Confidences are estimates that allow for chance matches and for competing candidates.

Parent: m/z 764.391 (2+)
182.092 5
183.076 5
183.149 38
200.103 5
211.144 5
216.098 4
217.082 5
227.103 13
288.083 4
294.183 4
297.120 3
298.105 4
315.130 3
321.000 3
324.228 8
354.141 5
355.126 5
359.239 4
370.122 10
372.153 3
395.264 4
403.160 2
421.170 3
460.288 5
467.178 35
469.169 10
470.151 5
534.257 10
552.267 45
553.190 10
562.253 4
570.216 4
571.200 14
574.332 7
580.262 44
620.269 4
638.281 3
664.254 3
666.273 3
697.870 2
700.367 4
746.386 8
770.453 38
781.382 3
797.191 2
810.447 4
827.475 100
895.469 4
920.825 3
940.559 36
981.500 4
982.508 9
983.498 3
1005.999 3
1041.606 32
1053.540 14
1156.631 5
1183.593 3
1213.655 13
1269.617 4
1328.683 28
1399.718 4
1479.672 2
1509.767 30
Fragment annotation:
359.239 y(3) +AIR
460.288 y(4) +T
574.332 y(5) +N
770.453 y(7) +PV
827.475 y(8) +G
940.559 y(9) +L
1041.606 y(10) +T
1156.631 y(11) +D
1213.655 y(12) +G
1328.683 y(13) +D
1399.718 y(14) +A
700.367 y(14)(2+)
200.103 b(2) +QA
315.130 b(3) +D
372.153 b(4) +G
810.447 y(8)-NH3
182.092 b(2)-H2O
183.076 b(2)-NH3
297.120 b(3)-H2O
298.105 b(3)-NH3
354.141 b(4)-H2O
355.126 b(4)-NH3
469.169 b(5)-H2O
470.151 b(5)-NH3
570.216 b(6)-H2O
571.200 b(6)-NH3
216.098 int(NT)
217.082 int(DT)
288.083 int(DGD)
Proposed peptide: QADGDTLGPVNTAIR
Certainty: 0.99
Molecular formula: C63H106N20O24 | Theoretical neutral mass: 1526.7689 Da | Matched intensity: 51% | Cleavages seen: 11 of 14 | Source protein: U2 small nuclear ribonucleoprotein A' (LEA1, Q08963) | Position in protein: 173-187 | Taxon: Saccharomyces cerevisiae | Order not shown by the fragments: P9-V10, A13-R15

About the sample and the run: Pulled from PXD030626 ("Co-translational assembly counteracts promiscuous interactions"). The sample was sourced from Saccharomyces cerevisiae. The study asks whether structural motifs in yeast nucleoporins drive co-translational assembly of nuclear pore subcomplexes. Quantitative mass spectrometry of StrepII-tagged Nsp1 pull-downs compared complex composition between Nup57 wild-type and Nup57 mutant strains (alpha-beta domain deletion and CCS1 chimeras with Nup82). The sample: material: affinity pull-down eluate. The digesting enzyme was trypsin. Which instrument? Orbitrap Fusion Lumos. Fragment m/z values are singly charged equivalents where a charge could be assigned, and as recorded otherwise.